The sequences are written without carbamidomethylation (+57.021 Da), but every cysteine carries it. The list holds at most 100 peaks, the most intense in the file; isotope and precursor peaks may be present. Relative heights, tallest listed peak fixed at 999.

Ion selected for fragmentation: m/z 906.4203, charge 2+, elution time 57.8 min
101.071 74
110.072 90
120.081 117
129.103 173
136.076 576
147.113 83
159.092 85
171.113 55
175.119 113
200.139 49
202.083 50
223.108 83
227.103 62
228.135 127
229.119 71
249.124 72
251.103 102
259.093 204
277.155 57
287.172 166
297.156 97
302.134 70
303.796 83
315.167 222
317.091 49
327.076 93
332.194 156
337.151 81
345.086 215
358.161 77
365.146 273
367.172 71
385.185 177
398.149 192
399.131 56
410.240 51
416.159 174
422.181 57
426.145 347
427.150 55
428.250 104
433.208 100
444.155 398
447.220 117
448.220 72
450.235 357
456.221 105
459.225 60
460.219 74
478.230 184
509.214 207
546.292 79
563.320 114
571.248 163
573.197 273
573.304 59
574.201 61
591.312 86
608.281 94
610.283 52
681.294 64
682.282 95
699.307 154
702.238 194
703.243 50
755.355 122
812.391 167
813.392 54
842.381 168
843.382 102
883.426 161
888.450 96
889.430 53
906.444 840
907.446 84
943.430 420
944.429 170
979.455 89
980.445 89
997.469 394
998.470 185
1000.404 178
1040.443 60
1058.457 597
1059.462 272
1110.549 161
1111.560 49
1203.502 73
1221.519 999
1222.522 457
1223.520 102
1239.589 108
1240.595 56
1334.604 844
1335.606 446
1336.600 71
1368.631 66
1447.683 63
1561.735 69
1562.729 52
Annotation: y1 +R (175.119) | y3 +CS (422.181) | y4 +S (509.214) | y5 +V (608.281) | y6 +F (755.355) | y7 +S (842.381) | y8 +T (943.430) | y9 +D (1058.457) | y10 +Y (1221.519) | y11 +L (1334.604) | b5 (478.230) | b6 +L (591.312) | y9-H2O (1040.443) | y10-H2O (1203.502) | b5-H2O (460.219) | b6-H2O (573.304) | a5 (450.235) | a6 (563.320) | internal TGGV (315.167) | imm F (120.081) | imm Y (136.076) | y7 13C (843.382) | y8 13C (944.429) | y9 13C (1059.462) | y10 13C (1222.522) | y10 13C2 (1223.520) | y11 13C (1335.606) | y11 13C2 (1336.600)
Peptide: YTGGVLYDTSFVSCSR
Match confidence: 0.99
Close rivals: none in contention
Chemical formula: C79H118N20O27S
Precursor mass error: +3.6 ppm
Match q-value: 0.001
Stretches of unproven order: Y1-V5, C14-S15

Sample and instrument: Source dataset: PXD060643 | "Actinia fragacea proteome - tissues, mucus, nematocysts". The sample originates from Actinia fragacea. Sample details: extract: SDT buffer protein extract, trypsin digest. Proteins were proteolysed with trypsin. Acquisition: HCD on Q Exactive HF.